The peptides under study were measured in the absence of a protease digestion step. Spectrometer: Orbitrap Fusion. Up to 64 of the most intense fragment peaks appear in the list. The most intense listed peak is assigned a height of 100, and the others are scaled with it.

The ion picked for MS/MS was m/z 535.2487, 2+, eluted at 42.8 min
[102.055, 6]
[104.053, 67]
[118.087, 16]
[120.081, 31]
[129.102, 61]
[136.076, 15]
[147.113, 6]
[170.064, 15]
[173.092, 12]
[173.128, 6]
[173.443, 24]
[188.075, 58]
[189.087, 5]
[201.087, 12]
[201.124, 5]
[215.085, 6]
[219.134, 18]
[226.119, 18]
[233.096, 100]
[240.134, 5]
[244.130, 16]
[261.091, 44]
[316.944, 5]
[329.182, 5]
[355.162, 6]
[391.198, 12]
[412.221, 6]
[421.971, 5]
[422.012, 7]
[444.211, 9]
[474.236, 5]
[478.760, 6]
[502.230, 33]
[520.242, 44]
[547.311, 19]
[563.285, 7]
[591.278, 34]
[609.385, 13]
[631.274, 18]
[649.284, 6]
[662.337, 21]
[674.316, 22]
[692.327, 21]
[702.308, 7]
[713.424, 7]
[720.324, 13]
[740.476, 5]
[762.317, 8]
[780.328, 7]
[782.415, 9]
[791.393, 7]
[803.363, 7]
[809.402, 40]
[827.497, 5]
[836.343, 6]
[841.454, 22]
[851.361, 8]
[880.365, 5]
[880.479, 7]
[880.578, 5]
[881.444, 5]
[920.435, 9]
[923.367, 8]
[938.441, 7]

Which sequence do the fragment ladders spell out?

The precursor at m/z 535.2487 with charge 2+ has a neutral mass of 1068.483 Da.

For the y series, read from the C-terminus and start from water plus a proton (19.018):
y1 118.087: +99.069 = V
y2 219.134: +101.047 = T
y? 547.311: +328.177 = a gap that this step does not resolve
y? 662.337: +115.026 = D
y? 809.402: +147.065 = F
y? 938.441: +129.039 = E
What remains between the final y ion and the whole peptide (MH+)? 131.05 = M

b ladder (N-terminus first), start = proton (1.007):
b2 261.091: +260.084 = a gap consistent with E + M
b? 780.328: +519.237 = a gap that this step does not resolve
b? 851.361: +71.033 = A
Step from the final b ion to the whole peptide (MH+ - H2O): 200.12 = a gap consistent with L/I + S, or T + V

Joining the ladders at b 780.328 and y 547.311: 257.14 = a gap consistent with E + K, or R + T

Sequence with mass gaps: MEFD{257.14}ATV.

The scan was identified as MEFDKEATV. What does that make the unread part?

KE accounts for the 257.14 gap (calc. 257.138).
The peptide's calculated mass is 1068.480 Da.

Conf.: 99%
Peak identities: 233.096 a2, 104.053 imm(M), 520.242 int EFDK, 261.091 b2, 809.402 y7, 120.081 imm(F), 662.337 y6, 547.311 y5, 219.134 y2, 118.087 y1, 391.198 int FDK, 920.435 y8-H2O, 444.211 int DKEA, 851.361 b7, 762.317 b6-H2O, 938.441 y8, 780.328 b6, 791.393 y7-H2O, 102.055 imm(E), 329.182 int KEA, 201.124 y2-H2O